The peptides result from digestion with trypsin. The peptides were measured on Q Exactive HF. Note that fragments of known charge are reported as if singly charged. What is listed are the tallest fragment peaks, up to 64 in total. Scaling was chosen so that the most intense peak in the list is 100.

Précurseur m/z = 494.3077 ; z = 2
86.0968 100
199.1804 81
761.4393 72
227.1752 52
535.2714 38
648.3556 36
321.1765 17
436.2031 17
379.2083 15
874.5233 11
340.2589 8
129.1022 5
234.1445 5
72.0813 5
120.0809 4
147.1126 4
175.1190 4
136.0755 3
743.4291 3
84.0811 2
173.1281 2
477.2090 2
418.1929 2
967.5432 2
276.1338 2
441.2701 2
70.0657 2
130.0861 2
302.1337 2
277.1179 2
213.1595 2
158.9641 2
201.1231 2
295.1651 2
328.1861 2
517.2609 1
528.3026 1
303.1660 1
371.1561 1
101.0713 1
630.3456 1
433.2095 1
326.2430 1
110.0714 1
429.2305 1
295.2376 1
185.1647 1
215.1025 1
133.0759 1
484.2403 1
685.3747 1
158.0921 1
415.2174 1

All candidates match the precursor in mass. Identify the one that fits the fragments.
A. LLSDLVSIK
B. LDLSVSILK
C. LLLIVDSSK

The peptide is LLLIVDSSK (C). The b and y ion matches total 5 for A, 4 for B and 10 for C.

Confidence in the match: high, 99%
Identified fragments: 72.0813 -> immonium V; 84.0811 -> immonium K-NH3; 86.0968 -> immonium L/I; 129.1022 -> y1-H2O; 130.0861 -> y1-NH3; 147.1126 -> y1; 185.1647 -> internal IV-CO; 199.1804 -> a2; 213.1595 -> internal IV; 215.1025 -> internal VD; 227.1752 -> b2; 234.1445 -> y2; 302.1337 -> internal VDS; 303.1660 -> y3-H2O; 321.1765 -> y3; 326.2430 -> internal LIV; 328.1861 -> internal IVD; 340.2589 -> b3; 415.2174 -> internal IVDS; 418.1929 -> y4-H2O; 436.2031 -> y4; 441.2701 -> internal LIVD; 517.2609 -> y5-H2O; 535.2714 -> y5; 630.3456 -> y6-H2O; 648.3556 -> y6; 743.4291 -> y7-H2O; 761.4393 -> y7; 874.5233 -> y8